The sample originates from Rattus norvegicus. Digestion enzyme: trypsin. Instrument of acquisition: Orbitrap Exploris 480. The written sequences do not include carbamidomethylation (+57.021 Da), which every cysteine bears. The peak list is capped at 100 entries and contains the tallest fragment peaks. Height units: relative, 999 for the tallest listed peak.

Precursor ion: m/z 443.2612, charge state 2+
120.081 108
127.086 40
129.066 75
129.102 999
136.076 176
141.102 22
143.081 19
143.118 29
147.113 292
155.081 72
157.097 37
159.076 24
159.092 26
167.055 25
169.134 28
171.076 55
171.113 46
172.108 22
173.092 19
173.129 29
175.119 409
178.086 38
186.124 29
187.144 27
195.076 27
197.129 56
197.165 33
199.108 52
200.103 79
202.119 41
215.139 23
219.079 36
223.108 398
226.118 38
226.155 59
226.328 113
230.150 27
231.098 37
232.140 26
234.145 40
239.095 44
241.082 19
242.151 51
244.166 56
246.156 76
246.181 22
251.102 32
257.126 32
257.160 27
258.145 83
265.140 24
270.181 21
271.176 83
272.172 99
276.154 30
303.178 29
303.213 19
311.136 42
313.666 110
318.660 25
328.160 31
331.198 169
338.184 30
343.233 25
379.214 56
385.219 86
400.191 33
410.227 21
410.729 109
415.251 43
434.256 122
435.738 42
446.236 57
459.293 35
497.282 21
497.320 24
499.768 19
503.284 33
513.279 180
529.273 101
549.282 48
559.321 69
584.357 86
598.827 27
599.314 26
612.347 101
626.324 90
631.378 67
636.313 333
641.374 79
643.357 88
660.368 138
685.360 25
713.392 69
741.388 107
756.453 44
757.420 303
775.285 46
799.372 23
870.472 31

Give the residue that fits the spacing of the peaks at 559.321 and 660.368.
The step is 101.047; threonine (T) has residue mass 101.048 and matches it.

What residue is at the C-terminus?
Arginine, i.e. R.

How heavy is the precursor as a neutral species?
M = (m/z − 1.00728) × 2 = 884.508 Da.

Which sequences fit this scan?
KPTIAEAR
Match probability: 99%
Not ruled out: nothing close

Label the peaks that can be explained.
y1 at 175.119, b2 at 226.155, y2 at 246.156, y7^2 at 379.214, precursor-H2O^2 at 434.256, y4 at 446.236, y5 at 559.321, y6 at 660.368, y7 at 757.420

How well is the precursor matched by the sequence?
A theoretical m/z of 443.2613 puts the error at -0.1 ppm.

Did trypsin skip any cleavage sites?
No site was missed.

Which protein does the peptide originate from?
Centrosomal protein 170B (Cep170b, D4A1G8), residues 1195 to 1202.